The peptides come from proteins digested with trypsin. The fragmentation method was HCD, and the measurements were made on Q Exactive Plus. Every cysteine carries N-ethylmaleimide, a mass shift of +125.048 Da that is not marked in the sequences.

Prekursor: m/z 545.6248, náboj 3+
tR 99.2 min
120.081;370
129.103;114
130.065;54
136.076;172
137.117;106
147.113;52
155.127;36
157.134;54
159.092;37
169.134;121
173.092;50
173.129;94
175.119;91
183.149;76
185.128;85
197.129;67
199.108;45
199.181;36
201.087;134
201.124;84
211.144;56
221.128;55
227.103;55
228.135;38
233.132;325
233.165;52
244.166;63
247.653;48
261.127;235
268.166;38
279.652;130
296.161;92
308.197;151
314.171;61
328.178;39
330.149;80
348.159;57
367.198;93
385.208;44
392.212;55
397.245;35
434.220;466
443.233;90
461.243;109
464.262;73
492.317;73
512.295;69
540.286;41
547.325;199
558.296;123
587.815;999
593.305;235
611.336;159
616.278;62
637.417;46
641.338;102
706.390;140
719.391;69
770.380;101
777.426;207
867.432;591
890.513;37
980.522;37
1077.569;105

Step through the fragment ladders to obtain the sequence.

Taking the precursor at m/z 545.6248 with its charge of 3+, we get a neutral mass of 1633.853 Da.

y series, read from the C-terminus, beginning at water plus a proton (19.018):
y1 175.119: +156.101 = R
y 512.295: +337.176 = residues left unassigned
y 641.338: +129.043 = E
y 770.380: +129.042 = E
y 867.432: +97.052 = P
y 980.522: +113.090 = L/I
y 1077.569: +97.047 = P
Whole peptide (MH+) minus the last y ion: 557.29 = residues left unassigned

With a proton (1.007) as the starting point, the b ladder from the N-terminus reads:
b2 261.127: +260.120 = a gap, perhaps L/I + M(+15.99), or P + Y
b3 348.159: +87.032 = S
b4 461.243: +113.084 = L/I
b5 558.296: +97.053 = P

The steps fix [gap 260.120]SLPPLPEE[gap 337.176]R, where a mass stands for residues that they leave open. Leu and Ile weigh the same, so both are written L.

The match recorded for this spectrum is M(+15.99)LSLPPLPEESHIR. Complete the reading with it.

260.120 Da is M(+15.99)L, whose residues add up to 260.119.
337.176 Da is SHI, whose residues add up to 337.175.
The whole peptide comes to 1633.850 Da, against 1633.853 measured.

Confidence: very strong
Ion assignments: 587.815 y10(2+), 867.432 y7, 434.220 y7(2+), 233.132 a2, 261.127 b2, 308.197 LPP internal, 558.296 b5, 461.243 b4, 1077.569 y9, 641.338 y5, 770.380 y6, 173.129 LS-CO internal, 175.119 y1, 443.233 b4-H2O, 201.124 LS internal, 330.149 b3-H2O, 183.149 LP-CO internal, 512.295 y4, 197.129 b2-CH4SO, 348.159 b3, 211.144 LP internal, 227.103 PE internal, 199.108 PE-CO internal, 540.286 b5-H2O, 980.522 y8, 397.245 b4-CH4SO